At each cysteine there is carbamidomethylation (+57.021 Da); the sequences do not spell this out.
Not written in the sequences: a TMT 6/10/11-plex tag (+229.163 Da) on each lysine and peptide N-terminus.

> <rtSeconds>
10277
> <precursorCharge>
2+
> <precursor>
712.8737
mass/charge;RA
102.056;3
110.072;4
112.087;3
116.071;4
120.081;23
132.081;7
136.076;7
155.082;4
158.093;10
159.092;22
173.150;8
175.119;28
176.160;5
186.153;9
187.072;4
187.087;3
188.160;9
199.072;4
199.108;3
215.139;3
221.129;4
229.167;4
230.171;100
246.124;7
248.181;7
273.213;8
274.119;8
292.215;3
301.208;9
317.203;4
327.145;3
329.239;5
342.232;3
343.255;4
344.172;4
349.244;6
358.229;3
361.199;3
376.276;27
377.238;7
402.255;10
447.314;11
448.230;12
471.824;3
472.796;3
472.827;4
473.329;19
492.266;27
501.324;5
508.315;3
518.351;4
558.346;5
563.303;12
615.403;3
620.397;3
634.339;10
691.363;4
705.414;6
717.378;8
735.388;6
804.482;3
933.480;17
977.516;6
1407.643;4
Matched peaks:
  175.12 y1+ +R
  361.20 y2+ +W
  448.23 y3+ +S
  933.48 y8+
  377.24 b1+ +F
  492.27 b2+ +D
  563.30 b3+ +A
  634.34 b4+ +A
  735.39 b5+ +T
  977.52 b7+ +LE
  158.09 y1-NH3+
  344.17 y2-NH3+
  717.38 b5-H2O+
  349.24 a1+
  102.06 immonium E
  112.09 immonium R-NH3
  120.08 immonium F
  159.09 immonium W
  230.17 tag ion
Best hit: FDAATLESWR
Confidence: confident
Next best: none in contention
Modifications: only the fixed ones | Neutral mass: 1423.733 Da | Stretches of unproven order: L6-E7

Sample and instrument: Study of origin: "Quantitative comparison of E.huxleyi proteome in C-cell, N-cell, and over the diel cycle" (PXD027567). Organism of origin: Emiliania huxleyi. Protease: trypsin. Instrument = Q Exactive HF; fragmentation = HCD.